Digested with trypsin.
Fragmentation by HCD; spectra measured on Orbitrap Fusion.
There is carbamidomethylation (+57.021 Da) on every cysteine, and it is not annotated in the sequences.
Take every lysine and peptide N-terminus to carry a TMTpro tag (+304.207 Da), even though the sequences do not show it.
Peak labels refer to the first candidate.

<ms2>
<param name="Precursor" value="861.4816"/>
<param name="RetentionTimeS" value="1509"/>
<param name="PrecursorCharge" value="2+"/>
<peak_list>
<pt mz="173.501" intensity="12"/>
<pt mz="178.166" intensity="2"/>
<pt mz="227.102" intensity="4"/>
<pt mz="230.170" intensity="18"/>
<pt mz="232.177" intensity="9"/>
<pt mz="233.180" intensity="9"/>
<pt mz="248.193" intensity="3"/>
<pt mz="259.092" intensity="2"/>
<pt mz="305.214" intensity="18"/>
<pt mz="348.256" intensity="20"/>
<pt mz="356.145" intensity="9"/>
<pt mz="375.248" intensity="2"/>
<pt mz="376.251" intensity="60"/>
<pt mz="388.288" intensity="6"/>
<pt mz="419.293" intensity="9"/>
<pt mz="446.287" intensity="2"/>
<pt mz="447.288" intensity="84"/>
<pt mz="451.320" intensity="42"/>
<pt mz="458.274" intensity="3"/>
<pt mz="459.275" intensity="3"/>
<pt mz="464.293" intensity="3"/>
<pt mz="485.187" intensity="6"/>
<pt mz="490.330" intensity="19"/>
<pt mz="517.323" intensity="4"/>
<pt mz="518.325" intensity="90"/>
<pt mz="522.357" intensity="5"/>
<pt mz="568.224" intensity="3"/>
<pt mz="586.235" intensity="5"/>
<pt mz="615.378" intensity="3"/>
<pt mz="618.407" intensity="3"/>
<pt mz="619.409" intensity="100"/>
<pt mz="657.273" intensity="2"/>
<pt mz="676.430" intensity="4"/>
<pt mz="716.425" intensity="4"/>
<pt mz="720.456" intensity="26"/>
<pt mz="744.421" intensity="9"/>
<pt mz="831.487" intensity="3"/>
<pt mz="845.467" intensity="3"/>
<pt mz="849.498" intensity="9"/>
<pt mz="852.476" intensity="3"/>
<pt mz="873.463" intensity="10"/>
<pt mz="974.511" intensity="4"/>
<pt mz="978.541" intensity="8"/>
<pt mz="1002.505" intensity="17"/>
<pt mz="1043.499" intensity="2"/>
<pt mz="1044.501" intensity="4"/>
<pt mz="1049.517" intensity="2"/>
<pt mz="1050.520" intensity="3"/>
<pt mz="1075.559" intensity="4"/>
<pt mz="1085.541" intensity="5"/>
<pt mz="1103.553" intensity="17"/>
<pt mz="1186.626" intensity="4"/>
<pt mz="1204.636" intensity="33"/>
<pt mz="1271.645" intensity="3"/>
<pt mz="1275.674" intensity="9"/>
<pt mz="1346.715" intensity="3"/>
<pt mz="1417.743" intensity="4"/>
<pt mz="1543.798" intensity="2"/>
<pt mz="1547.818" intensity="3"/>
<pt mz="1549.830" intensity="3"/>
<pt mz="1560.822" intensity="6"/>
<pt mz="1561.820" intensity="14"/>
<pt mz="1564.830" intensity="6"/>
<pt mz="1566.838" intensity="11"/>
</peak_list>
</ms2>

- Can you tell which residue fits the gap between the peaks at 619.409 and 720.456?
  The interval measures 101.047 and matches threonine (T), residue mass 101.048.

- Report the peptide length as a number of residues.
  Its length is 11 residues.

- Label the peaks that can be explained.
  227.102 -> PE internal, 259.092 -> EE internal, 305.214 -> tag ion, 348.256 -> a(1), 356.145 -> PEE internal, 376.251 -> b(1), 419.293 -> a(2), 447.288 -> b(2), 451.320 -> y(1), 485.187 -> PEEE internal, 490.330 -> a(3), 518.325 -> b(3), 522.357 -> y(2), 586.235 -> PEEET internal, 615.378 -> b(4), 619.409 -> y(3), 716.425 -> a(5), 720.456 -> y(4), 744.421 -> b(5), 831.487 -> y(5)-H2O, 845.467 -> a(6), 849.498 -> y(5), 852.476 -> prec-H2O 2+, 873.463 -> b(6), 974.511 -> a(7), 978.541 -> y(6), 1002.505 -> b(7), 1075.559 -> a(8), 1085.541 -> b(8)-H2O, 1103.553 -> b(8), 1186.626 -> y(8)-H2O, 1204.636 -> y(8), 1271.645 -> b(10), 1275.674 -> y(9), 1346.715 -> y(10)

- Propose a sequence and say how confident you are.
  AAAPEEETPAK
Est. probability: 99%

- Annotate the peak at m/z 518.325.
  m/z 518.325: b(3), the first 3 residues (AAA), charge 1+.

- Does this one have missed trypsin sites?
  None present.

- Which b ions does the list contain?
  b1, b2, b3, b4, b5, b6, b7, b8 and b10.